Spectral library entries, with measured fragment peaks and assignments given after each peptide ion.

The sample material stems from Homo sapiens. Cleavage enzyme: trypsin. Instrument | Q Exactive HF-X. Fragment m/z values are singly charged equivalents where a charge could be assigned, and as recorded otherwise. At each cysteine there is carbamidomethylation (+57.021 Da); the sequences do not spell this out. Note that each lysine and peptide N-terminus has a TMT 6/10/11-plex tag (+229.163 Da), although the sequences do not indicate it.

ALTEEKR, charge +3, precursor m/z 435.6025
102.055 7 imm. E
110.071 14
112.087 3 imm. R-NH3
115.086 2
116.070 3
158.092 4 y1-NH3
175.119 17 y1
186.153 1
214.380 2
214.389 1
230.170 22 intact tag
273.212 3 a1
301.207 10 b1
303.190 2
351.716 2
371.199 2
374.248 3
376.275 4
377.258 2
386.296 2 a2
412.719 2
414.291 11 b2
472.345 1
487.308 2
497.328 3 b3-H2O
515.339 7 b3
516.299 2
532.377 26 y2
544.291 2
545.295 3
603.849 1
604.369 3
614.317 1
616.387 2 a4
626.376 2 b4-H2O
631.325 2
632.328 4
644.383 10 b4
661.419 7 y3
692.367 1
745.429 2 a5
773.426 8 b5
790.452 3
874.483 1 y5-NH3
891.509 4 y5
977.532 2
988.540 4
990.533 4
992.540 2
994.562 4
996.555 3
1004.593 6 y6
1075.629 8
1102.690 5 a6
1105.648 2
1129.639 4
1130.683 3 b6
1132.650 6
1146.664 43
1149.673 39
1177.666 2
1260.765 5
1286.784 2
1304.793 100 precursor
Est. probability: 99%

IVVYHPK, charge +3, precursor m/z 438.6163
102.055 1
110.071 100 imm. H
112.087 1
115.086 1
120.081 5
136.076 23 imm. Y
158.092 1
159.092 1
173.150 2
175.119 7
176.160 1
188.160 1
214.077 7
226.118 3
229.167 1
230.170 35 intact tag
235.119 1 int. HP
237.168 9 y2^2+
248.180 6
273.134 1 int. YH-CO
287.687 1
301.129 1 int. YH
305.698 2 y3^2+
313.244 1
315.202 1
315.259 6 a1
316.200 2
318.210 3
330.270 1
331.254 1
343.254 17 b1
376.275 30 y1
386.260 3
397.744 2
403.659 1
409.219 1
414.327 2 a2
442.322 37 b2
463.307 2
472.326 1
473.328 72 y2
509.291 1
513.396 4 a3
541.391 55 b3
610.389 1 y3
676.460 8 a4
704.455 22 b4
1006.560 8
Est. probability: 98%

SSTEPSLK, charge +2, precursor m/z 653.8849
110.071 1
112.050 3
136.062 19
136.076 6
173.150 2
175.119 2
176.160 2
186.153 1
188.160 2
230.170 21 intact tag
248.180 1
289.207 2 a1
307.033 1
317.202 5 b1
376.239 2 a2
376.276 10 y1
404.234 3 b2
477.287 2 a3
489.360 3 y2
505.282 4 b3
515.319 1
516.315 1
519.327 1
576.392 2 y3
606.330 5 a4
616.314 1 b4-H2O
634.325 16 b4
635.868 1
673.445 24 y4
731.378 1 b5
802.488 3 y5
818.409 3 b6
931.493 2 b7
949.504 1
990.569 3 y7
1077.600 4
1113.631 2
1131.615 2
1134.628 2
1148.635 15
1151.642 17
1178.634 2
1262.737 2
1276.751 1
1288.753 5
1306.762 100 precursor
Est. probability: 99%

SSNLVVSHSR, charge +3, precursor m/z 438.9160
102.055 3
110.071 12 imm. H
112.087 5 imm. R-NH3
116.071 2
136.076 7
158.092 6 y1-NH3
175.119 23 y1
194.150 3
200.109 2 y3^2+
213.637 4
214.132 4
225.098 8
230.170 13 intact tag
235.668 3
243.625 2 y4^2+
246.156 2
249.666 4
262.151 4 y2
276.167 6
317.191 3
359.213 2
360.267 3
376.276 7
399.210 4 y3
404.234 5 b2
415.287 4
454.261 3
472.297 3
486.242 16 y4
487.299 5
490.283 7 a3
498.323 3
506.837 4
515.351 7
518.277 49 b3
543.346 10
567.300 2 y5-H2O
583.413 3
585.311 27 y5
588.346 11
601.339 4
603.366 14 a4
611.407 4
628.432 18
631.362 24 b4
656.428 3
659.383 6
684.379 6 y6
699.472 3
701.478 4
704.485 3
718.504 5
719.501 5
720.507 14
720.529 8
721.378 3
730.430 4 b5
816.598 10
834.608 3
859.603 20
876.498 14
876.630 100
1158.677 3
1315.808 6
Est. probability: 99%

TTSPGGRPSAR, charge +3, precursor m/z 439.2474
110.071 14
112.087 8 imm. R-NH3
115.087 4
116.071 3
158.093 4 y1-NH3
175.119 21 y1
185.092 2
213.928 4
213.937 4
215.624 4 y4^2+
230.171 8 intact tag
248.181 5
272.172 4
331.218 4 b1
333.189 2 y3
344.214 2
351.178 4
353.204 2
358.230 2
370.210 2
380.227 4
386.898 2
389.248 2
412.231 2 y4-H2O
413.215 3 y4-NH3
414.256 3 b2-H2O
429.755 3
430.242 26 y4
432.267 9 b2
448.216 4
475.273 3
491.304 6 a3
501.288 4 b3-H2O
510.290 2
519.299 20 b3
521.797 2
528.297 2
535.797 2 b9^2+
626.339 4 y6-NH3
640.354 3
683.359 14 y7-NH3
737.406 3
747.422 3
780.412 25 y8-NH3
797.439 8 y8
884.471 4 y9
886.496 8 b7
985.521 8 y10
1052.575 5 b9-H2O
1077.603 4
1086.568 5
1104.597 4
1113.627 9
1115.587 3
1159.608 46
1175.698 15
1200.694 6
1209.704 29
1217.714 14
1256.683 2
1271.701 7
1285.719 2
1297.724 5
1315.731 100 precursor
Est. probability: 99%